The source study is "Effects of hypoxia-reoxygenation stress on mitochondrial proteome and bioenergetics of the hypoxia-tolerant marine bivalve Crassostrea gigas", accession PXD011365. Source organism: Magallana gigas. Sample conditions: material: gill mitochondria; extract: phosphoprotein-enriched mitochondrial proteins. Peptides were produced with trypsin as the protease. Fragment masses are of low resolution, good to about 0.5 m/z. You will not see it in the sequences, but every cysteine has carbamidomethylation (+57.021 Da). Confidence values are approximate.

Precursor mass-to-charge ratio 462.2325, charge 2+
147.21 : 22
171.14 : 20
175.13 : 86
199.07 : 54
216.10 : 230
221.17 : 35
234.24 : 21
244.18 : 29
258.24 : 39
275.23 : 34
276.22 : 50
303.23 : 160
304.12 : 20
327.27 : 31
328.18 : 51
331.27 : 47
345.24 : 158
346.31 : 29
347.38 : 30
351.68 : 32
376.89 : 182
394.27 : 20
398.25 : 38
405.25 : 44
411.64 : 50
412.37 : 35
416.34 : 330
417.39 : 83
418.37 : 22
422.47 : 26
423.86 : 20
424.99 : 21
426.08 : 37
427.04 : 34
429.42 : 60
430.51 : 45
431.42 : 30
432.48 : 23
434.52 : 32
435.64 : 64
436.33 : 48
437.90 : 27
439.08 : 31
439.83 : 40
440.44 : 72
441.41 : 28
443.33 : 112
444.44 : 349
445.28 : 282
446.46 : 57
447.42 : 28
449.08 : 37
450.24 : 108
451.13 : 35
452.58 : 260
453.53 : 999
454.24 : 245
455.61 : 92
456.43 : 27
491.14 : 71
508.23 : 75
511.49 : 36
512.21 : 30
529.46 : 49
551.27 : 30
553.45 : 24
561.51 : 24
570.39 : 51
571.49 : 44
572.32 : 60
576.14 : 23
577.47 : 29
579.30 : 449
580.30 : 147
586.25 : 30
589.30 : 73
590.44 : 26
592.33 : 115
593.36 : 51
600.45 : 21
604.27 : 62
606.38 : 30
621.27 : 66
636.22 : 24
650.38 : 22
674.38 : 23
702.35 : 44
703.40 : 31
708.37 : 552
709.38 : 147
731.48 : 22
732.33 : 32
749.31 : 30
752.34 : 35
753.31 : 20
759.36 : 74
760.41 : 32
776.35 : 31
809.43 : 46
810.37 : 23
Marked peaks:
175.13,y1
303.23,y2
416.34,y3
579.30,y4
708.37,y5
216.10,b2
345.24,b3
508.23,b4
621.27,b5
749.31,b6
398.25,y3-18
199.07,b2-17
328.18,b3-17
491.14,b4-17
604.27,b5-17
732.33,b6-17
453.53,parent-18^2
417.39,y3+i
580.30,y4+i
709.38,y5+i
Peptide: TNEYLQR
Confidence: very high
Other candidates: -
Modified residues: none
Elemental formula: C39H62N12O14
Theoretical neutral mass: 922.4508 Da
Matched intensity: 47%
Bonds covered: 5 of 6
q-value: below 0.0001
Measured neutral mass: 922.450 Da